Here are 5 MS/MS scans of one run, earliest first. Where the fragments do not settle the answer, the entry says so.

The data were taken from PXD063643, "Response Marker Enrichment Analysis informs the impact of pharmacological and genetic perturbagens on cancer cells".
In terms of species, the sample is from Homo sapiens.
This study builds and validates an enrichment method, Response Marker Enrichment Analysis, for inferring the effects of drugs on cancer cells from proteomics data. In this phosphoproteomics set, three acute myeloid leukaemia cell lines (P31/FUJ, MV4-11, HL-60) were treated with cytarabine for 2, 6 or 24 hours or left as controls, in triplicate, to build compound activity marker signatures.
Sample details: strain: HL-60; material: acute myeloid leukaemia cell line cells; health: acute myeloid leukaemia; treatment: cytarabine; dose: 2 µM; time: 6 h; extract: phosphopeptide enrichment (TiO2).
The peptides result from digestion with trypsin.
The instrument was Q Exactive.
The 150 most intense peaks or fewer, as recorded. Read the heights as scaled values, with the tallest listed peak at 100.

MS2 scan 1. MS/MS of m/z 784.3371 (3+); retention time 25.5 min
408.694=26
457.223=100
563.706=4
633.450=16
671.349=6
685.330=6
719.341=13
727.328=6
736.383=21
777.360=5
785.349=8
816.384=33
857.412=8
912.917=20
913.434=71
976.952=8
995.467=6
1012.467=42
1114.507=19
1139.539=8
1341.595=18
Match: TEAQDLC[+57.0215]RAS[+79.9663]PEPPGPESSSR
Est. probability: 0.35
Could also be: T[+79.9663]EAQDLC[+57.0215]RASPEPPGPESSSR, probability 0.20; other, probability 0.45
The peaks do not settle the modification site.
Annotation (best match):
mz,ion
408.694,y8²⁺
457.223,y9²⁺
719.341,y7
816.384,y8
913.434,y9
1114.507,b10-H3PO4
1139.539,y11

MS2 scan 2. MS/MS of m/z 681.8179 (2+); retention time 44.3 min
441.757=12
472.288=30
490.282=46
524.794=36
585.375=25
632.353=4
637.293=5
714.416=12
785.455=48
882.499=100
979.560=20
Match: SES[+79.9663]PPAELPSLR
Est. probability: 0.95
Modified residues: phosphorylation on S3
Explained intensity: 97%
Bond coverage: 6 of 11
Residues whose order the peaks leave open: S1-S3, P9-R12
Annotation:
mz,ion
441.757,y8²⁺
472.288,y4
490.282,y9²⁺
524.794,y10-H3PO4²⁺
585.375,y5
714.416,y6
785.455,y7
882.499,y8
979.560,y9

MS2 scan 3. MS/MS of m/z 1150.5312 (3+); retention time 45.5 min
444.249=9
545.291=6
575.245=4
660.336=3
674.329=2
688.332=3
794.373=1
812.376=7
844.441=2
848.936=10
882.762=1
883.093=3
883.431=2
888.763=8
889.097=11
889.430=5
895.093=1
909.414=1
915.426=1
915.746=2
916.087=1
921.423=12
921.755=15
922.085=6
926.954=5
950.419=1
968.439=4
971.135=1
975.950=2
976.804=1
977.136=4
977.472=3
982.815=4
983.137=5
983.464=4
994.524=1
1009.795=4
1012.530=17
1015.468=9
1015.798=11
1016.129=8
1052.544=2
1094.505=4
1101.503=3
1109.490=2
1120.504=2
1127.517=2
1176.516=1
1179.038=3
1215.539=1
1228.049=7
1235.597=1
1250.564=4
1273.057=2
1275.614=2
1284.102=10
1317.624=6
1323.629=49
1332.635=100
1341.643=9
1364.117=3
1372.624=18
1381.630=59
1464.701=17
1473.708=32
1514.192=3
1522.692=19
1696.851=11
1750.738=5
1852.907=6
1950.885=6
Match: EYIPGQPPLSQSSDSS[+79.9663]PTRNSEPAGLETPEAK
Est. probability: 0.80
Could also be: EYIPGQPPLSQSSDS[+79.9663]SPTRNSEPAGLETPEAK, probability 0.10
The peaks do not settle the modification site.
Annotation (best match):
mz,ion
444.249,y4
545.291,y5
660.336,a6
674.329,y6
688.332,b6
844.441,y8
848.936,y16²⁺
926.954,y18-H3PO4²⁺
975.950,y18²⁺
994.524,y10-H2O
1012.530,y10
1015.468,y29³⁺
1015.798,y29³⁺ iso1
1016.129,y29³⁺ iso2
1120.504,y21²⁺
1179.038,y23-H3PO4²⁺
1228.049,y23²⁺
1235.597,y24-H3PO4²⁺
1284.102,y25-H3PO4²⁺
1332.635,y26-H3PO4²⁺
1372.624,y26-H2O²⁺
1381.630,y26²⁺
1473.708,y29-H3PO4²⁺
1514.192,y29-NH3²⁺
1522.692,y29²⁺
1696.851,y16
1852.907,y18-H3PO4
1950.885,y18

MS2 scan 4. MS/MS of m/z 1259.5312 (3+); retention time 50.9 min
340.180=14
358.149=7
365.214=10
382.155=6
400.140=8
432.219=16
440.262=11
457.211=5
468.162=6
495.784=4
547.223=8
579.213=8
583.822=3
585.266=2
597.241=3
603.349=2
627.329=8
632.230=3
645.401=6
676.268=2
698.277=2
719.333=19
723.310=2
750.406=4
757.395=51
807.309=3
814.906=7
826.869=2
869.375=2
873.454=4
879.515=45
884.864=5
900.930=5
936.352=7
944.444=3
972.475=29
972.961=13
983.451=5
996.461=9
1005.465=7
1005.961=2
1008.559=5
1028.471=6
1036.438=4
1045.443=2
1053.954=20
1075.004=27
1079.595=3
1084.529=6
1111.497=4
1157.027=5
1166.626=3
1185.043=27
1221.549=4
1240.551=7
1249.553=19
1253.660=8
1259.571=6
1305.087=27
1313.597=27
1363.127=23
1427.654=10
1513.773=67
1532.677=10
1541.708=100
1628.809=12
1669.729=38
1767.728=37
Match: [-17.0265]-QGSGSS[+79.9663]QPMEVQEGYGFGSGDDPYSSAEPHVSGVKR
Est. probability: 0.60
Could also be: [-17.0265]-QGSGS[+79.9663]SQPMEVQEGYGFGSGDDPYSSAEPHVSGVKR, probability 0.25; [-17.0265]-QGS[+79.9663]GSSQPMEVQEGYGFGSGDDPYSSAEPHVSGVKR, probability 0.15
The peaks do not settle the modification site.
Annotation (best match):
mz,ion
400.140,b5
440.262,y8²⁺
457.211,int(PMEV)
495.784,y9-H2O²⁺
583.822,y11²⁺
585.266,int(PMEVQ)
627.329,y12²⁺
645.401,y6
757.395,y14²⁺
814.906,y15²⁺
879.515,y8
900.930,y17²⁺
944.444,y18²⁺
972.961,y19²⁺
1008.559,y9
1075.004,y21²⁺
1079.595,y10
1166.626,y11
1185.043,y23²⁺
1240.551,y24-H2O²⁺
1249.553,y24²⁺
1253.660,y12
1305.087,y25-NH3²⁺
1313.597,y25²⁺
1363.127,y26²⁺
1427.654,y27²⁺
1513.773,y14
1532.677,y29-H2O²⁺
1541.708,y29²⁺
1628.809,y15

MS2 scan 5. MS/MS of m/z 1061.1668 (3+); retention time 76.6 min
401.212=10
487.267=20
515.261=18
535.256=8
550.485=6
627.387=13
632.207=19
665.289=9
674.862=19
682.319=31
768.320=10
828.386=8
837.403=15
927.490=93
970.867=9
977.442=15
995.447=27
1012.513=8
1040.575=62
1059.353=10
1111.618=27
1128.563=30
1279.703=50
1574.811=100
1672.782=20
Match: VTAGWPSEPGQGDLNPES[+79.9663]PAALGQDLLEPR
Est. probability: 0.90
Modified residues: phosphorylation on S18
Explained intensity: 74%
Bond coverage: 9 of 29
Residues whose order the peaks leave open: V1-W5, P6-E8, P9-N15, P16-S18, P19-A20, G23-D25, E28-R30
Annotation:
mz,ion
401.212,y3
487.267,a5
515.261,b5
627.387,y5
674.862,y13-H3PO4²⁺
828.386,b8
927.490,y8
1040.575,y9
1111.618,y10
1128.563,y22-H3PO4²⁺
1279.703,y12
1574.811,y15-H3PO4
1672.782,y15